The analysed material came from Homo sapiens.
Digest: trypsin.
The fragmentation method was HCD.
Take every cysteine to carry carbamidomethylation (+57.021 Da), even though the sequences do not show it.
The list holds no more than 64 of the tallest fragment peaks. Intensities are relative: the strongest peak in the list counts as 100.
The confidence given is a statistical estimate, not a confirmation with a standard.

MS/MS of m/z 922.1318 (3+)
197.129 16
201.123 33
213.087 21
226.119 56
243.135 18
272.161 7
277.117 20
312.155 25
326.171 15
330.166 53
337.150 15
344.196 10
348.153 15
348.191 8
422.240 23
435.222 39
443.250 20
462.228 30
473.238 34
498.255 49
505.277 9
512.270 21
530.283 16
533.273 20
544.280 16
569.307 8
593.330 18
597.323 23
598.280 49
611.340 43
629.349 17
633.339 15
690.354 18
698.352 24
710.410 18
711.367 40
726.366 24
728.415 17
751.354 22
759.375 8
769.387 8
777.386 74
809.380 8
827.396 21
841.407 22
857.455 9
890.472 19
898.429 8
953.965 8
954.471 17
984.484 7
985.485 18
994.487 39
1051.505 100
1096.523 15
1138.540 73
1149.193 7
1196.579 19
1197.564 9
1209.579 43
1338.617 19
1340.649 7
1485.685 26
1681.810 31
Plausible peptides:
1) SLELSVVEPQPVFEASGAPDIYSSNK picked at isotope +1 (confidence 90%)
Mods: none
Elemental formula: C123H191N29O43
Calculated monoisotopic mass: 2762.3651 Da
Intensity explained: 71%
Backbone bonds with an ion: 19 of 25
From protein: RE1-silencing transcription factor (REST, Q13127)
Protein positions: 113-138
Taxon: Homo sapiens
Stretches of unproven order: S1-L2, P9-Q10, P11-V12, P19-D20, S24-K26
Labelled peaks:
  197.129 internal PV
  201.123 b2
  213.087 internal PD
  226.119 internal PQ
  243.135 internal LE
  277.117 internal FE
  312.155 b3-H2O
  326.171 internal VEP
  330.166 b3
  344.196 internal PVF
  348.153 internal FEA
  348.191 y3
  422.240 internal PQPV
  435.222 y4
  443.250 b4
  462.228 y8(2+)
  473.238 internal PVFE
  512.270 b5-H2O
  530.283 b5
  544.280 internal PVFEA
  569.307 internal PQPVF
  598.280 y5
  611.340 b6-H2O
  629.349 b6
  698.352 internal PQPVFE
  710.410 b7-H2O
  711.367 y6
  728.415 b7
  841.407 y16(2+)
  857.455 b8
  953.965 y18(2+)
  954.471 y18(2+)+i
  994.487 y9
  1051.505 y10
  1138.540 y11
  1209.579 y12
  1338.617 y13
  1485.685 y14
  1681.810 y16